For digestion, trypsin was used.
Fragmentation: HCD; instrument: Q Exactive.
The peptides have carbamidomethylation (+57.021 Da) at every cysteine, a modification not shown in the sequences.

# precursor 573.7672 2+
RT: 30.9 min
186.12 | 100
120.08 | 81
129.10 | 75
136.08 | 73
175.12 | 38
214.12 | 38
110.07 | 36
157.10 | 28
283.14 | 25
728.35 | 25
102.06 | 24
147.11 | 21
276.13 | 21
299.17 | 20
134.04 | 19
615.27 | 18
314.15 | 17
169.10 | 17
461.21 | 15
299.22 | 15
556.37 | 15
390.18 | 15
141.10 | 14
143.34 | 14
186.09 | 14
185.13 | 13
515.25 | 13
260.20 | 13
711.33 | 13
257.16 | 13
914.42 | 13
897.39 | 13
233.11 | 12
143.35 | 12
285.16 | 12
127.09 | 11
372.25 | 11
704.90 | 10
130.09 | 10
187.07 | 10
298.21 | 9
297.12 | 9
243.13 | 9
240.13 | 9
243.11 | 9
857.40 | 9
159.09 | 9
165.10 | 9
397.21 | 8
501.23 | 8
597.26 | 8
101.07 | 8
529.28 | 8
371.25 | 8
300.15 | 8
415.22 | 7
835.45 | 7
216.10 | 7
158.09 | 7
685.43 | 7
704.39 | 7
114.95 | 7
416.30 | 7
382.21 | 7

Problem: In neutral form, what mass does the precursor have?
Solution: 1145.520 Da, i.e. (m/z − 1.00728) × 2.

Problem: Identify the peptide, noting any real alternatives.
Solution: NVADTNLEGVD
Estimated confidence: 0.99

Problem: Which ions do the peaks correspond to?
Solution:
| m/z | ion |
|---|---|
| 102.06 | Imm-E |
| 134.04 | y(1) |
| 186.12 | a(2) |
| 214.12 | b(2) |
| 233.11 | y(2) |
| 257.16 | a(3) |
| 285.16 | b(3) |
| 300.15 | int. LEG |
| 501.23 | b(5) |
| 597.26 | b(6)-18 |
| 615.27 | b(6) |
| 711.33 | b(7)-17 |
| 728.35 | b(7) |
| 857.40 | b(8) |
| 897.39 | b(9)-17 |
| 914.42 | b(9) |

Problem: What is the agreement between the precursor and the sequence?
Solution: The computed m/z is 573.7673; the error is therefore -0.2 ppm.

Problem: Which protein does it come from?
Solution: Beta-taxilin (TXLNB, Q8N3L3), residues 674 to 684.